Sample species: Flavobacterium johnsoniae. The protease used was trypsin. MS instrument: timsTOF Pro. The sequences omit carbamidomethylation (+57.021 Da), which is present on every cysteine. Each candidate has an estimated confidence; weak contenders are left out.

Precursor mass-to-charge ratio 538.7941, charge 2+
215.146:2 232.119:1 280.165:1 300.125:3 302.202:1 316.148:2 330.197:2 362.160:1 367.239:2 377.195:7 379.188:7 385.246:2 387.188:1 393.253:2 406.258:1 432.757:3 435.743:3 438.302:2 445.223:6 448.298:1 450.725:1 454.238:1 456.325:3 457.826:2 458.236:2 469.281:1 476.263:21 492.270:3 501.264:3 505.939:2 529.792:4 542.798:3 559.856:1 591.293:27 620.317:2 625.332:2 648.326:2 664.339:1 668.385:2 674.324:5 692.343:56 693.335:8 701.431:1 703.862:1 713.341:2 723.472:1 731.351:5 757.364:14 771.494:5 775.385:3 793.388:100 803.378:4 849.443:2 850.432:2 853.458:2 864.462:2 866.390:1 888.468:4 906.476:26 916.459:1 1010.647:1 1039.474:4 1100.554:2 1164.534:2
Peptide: GLITTDVMAR
Reliability: almost certain
Formula: C45H81N13O15S
Calculated monoisotopic mass: 1075.5696 Da
Intensity explained: 68%
Backbone bonds with an ion: 6 of 9
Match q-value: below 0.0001
From protein: ATP-dependent RNA helicase RhlE (SAMN05444388_105196, A0A1M5P2R2)
Stretches of unproven order: G1-L2, M8-R10
Interpreted peaks: b4-H2O (367.239) | y3 (377.195) | b4 (385.246) | y8-NH3(2+) (445.223) | y4 (476.263) | p-H2O(2+) (529.792) | y5 (591.293) | y6-H2O (674.324) | y6 (692.343) | y7-H2O (775.385) | y7 (793.388) | y8-H2O (888.468) | y8 (906.476)